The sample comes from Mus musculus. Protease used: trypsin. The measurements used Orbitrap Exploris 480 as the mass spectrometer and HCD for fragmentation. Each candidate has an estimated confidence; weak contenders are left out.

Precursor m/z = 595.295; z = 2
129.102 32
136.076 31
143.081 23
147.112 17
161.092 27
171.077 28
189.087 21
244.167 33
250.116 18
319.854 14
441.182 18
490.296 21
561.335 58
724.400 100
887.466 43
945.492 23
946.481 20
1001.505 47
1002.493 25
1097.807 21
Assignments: 147.112 is y1 +K, 490.296 is y4 +SQK, 561.335 is y5 +A, 724.400 is y6 +Y, 887.466 is y7 +Y, 1001.505 is y8 +N, 189.087 is b2 +ST, 129.102 is y1-H2O, 171.077 is b2-H2O, 161.092 is a2, 136.076 is Y immonium
Best candidate: STNYYASQKK (firm)
Formula: C52H80N14O18; From protein: Endoplasmin (Hsp90b1, P08113); Position in protein: 674-683; Taxon: Mus musculus; Observed mass: 1188.575 Da